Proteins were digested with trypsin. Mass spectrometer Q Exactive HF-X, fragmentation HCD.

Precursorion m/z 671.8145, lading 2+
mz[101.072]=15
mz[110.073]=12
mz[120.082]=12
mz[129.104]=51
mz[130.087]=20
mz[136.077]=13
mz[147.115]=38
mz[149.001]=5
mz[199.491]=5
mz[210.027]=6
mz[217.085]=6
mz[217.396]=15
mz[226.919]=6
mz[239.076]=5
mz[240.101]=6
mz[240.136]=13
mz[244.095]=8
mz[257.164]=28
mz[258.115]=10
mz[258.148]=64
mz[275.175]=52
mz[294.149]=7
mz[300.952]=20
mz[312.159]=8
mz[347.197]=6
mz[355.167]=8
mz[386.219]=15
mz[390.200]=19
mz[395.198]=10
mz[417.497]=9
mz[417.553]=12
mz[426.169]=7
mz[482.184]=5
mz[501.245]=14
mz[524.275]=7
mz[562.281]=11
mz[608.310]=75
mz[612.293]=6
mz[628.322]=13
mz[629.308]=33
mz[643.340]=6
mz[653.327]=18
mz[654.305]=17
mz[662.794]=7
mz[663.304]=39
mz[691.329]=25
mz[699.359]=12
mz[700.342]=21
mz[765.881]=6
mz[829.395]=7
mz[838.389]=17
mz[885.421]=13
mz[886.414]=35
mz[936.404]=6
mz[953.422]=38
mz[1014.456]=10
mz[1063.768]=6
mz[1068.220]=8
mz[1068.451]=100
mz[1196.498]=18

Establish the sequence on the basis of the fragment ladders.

Precursor m/z 671.8145 at 2+ works out to 1341.614 Da neutral mass.

y ions: C-terminus first, starting mass water plus a proton (19.018):
y1 147.115: +128.097 = K
y2 275.175: +128.060 = Q
y3 390.200: +115.025 = D
Remaining mass between the last y ion and MH+: 952.42 = a gap (residues unknown)

b series, read from the N-terminus, beginning at a proton (1.007):
b(n) 562.281: +561.274 = a gap (residues unknown)
b(n) 691.329: +129.048 = E
b(n) 838.389: +147.060 = F
b(n) 953.422: +115.033 = D
b(n) 1068.451: +115.029 = D
b(n) 1196.498: +128.047 = Q
Interval from the last b ion to the full peptide (MH+ less H2O): 128.11 = K

That gives [561.274]EFDDQK; these steps do not settle the rest.

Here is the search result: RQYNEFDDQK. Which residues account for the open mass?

The gap of 561.274 is RQYN, calculated 561.266.
The whole peptide comes to 1341.595 Da, against 1341.614 measured.

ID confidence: confident, 99%
Labelled peaks: b8 1068.451; y2-NH3 258.148; y2 275.175; y1-H2O 129.104; parent-NH3++ 663.304; y1 147.115; b7 953.422; y2-H2O 257.164; b5 691.329; y1-NH3 130.087; y3 390.200; b9 1196.498; b6 838.389; Q immonium 101.072; Y immonium 136.077; F immonium 120.082; b4 562.281; int. NE 244.095; b7-NH3 936.404